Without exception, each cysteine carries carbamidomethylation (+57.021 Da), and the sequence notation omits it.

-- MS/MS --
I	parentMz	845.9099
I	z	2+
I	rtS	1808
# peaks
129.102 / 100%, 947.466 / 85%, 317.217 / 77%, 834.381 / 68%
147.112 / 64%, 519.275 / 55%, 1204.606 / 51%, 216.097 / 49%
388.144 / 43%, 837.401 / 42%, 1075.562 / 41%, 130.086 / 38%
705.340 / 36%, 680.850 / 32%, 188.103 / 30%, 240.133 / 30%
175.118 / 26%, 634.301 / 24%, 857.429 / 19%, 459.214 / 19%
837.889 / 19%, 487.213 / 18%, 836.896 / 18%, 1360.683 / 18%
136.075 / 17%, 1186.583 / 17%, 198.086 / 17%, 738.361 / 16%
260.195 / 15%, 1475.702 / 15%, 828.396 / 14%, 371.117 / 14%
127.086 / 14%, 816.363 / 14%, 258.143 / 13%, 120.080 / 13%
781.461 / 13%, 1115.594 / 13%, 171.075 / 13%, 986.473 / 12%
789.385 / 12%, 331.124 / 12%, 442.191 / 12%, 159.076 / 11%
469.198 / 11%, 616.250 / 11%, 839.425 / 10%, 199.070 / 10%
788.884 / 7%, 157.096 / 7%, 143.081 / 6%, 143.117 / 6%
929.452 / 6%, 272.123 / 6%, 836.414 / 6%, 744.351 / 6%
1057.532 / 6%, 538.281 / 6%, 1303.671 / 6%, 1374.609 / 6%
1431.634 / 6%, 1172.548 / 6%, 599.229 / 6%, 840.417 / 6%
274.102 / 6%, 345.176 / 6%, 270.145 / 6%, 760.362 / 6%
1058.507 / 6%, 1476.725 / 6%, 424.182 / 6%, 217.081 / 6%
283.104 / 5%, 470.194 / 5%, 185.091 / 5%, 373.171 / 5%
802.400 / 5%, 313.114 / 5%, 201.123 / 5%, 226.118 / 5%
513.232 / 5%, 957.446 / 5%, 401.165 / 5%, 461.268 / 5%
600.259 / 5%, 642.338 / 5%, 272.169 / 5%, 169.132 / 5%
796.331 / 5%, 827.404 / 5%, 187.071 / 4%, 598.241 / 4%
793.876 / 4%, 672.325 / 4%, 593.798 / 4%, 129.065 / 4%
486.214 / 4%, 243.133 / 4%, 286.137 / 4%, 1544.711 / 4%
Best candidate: NTDGVEKIEADSDGLK (prob. 99%)
Modified residues: none | Molecular formula: C69H115N19O30 | Theoretical neutral mass: 1689.8057 Da | Precursor mass error: -0.3 ppm | Bond coverage: 14 of 15 | Protein match: Glutathione reductase (Gsr_2, B7FZC3) | Location: 242-257 | Order not fixed by the main ion series: S12-D13
Fragment ions: y1+ (147.112), y2+ (260.195), y3+ (317.217), y5+ (519.275), y6+ (634.301), y7+ (705.340), y8+ (834.381), y9+ (947.466), y10+ (1075.562), y10++ (538.281), y11+ (1204.606), y12+ (1303.671), y13+ (1360.683), y13++ (680.850), y14+ (1475.702), y14++ (738.361), y15++ (788.884), b2+ (216.097), b3+ (331.124), b4+ (388.144), b5+ (487.213), b6+ (616.250), b7+ (744.351), b8+ (857.429), b9+ (986.473), b11+ (1172.548), b13+ (1374.609), b14+ (1431.634), b15+ (1544.711), y1-H2O+ (129.102), y1-NH3+ (130.086), y8-H2O+ (816.363), y9-H2O+ (929.452), y11-H2O+ (1186.583), y11-H2O++ (593.798), b2-H2O+ (198.086), b2-NH3+ (199.070), b3-H2O+ (313.114), b4-NH3+ (371.117), b5-H2O+ (469.198), b5-NH3+ (470.194), b6-H2O+ (598.241), b6-NH3+ (599.229), b8-H2O+ (839.425), b8-NH3+ (840.417), a2+ (188.103), parent-H2O++ (836.896), parent-NH3++ (837.401), internal-GV (157.096), internal-AD-CO (159.076), internal-AD (187.071), internal-TD (217.081), internal-EK-H2O (240.133), internal-IE (243.133), internal-EK (258.143), internal-DGV (272.123), internal-TDG (274.102), internal-GVE (286.137), internal-TDGV (373.171), internal-DGVE (401.165), y15++ M+1 (789.385)

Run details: Source species: Phaeodactylum tricornutum. Conditions of this sample: material: cells. Proteins were subjected to digestion with trypsin. Tandem mass spectra were obtained on Q Exactive Plus.